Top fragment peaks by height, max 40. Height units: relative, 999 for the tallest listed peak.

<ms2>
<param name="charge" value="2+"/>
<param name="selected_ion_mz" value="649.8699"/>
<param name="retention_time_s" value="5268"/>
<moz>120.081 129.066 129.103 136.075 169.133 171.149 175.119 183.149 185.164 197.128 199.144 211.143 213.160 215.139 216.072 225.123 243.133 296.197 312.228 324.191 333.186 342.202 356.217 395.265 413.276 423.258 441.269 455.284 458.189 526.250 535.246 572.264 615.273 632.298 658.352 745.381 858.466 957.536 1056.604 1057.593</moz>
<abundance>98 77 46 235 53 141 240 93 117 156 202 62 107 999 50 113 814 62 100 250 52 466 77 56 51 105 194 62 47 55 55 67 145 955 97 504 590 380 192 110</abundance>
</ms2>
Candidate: EIVVILPSSGER
P(correct): 99%
Not ruled out: -
Chemical formula: C57H99N15O19
Precursor error: +0.8 ppm
Bond coverage: 7 of 11
Precursor neutral mass: 1297.725 Da
Order taken from the database: E1-I2, S8-E11
Matched peaks: 215.139: a2 | 632.298: y6 | 243.133: b2 | 858.466: y8 | 745.381: y7 | 342.202: b3 | 957.536: y9 | 324.191: b3-H2O | 175.119: y1 | 199.144: VV internal | 441.269: b4 | 1056.604: y10 | 615.273: y6-NH3 | 171.149: VV-CO internal | 185.164: IV-CO internal | 225.123: b2-H2O | 213.160: IV internal | 423.258: b4-H2O | 312.228: IVV internal | 183.149: LP-CO internal | 211.143: LP internal | 535.246: y5 | 413.276: a4 | 458.189: PSSGE internal

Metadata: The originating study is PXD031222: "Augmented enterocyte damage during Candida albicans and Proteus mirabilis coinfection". Species in the dataset: Candida albicans and Proteus mirabilis HI4320. The enzyme used for digestion was trypsin. Run on Q Exactive HF.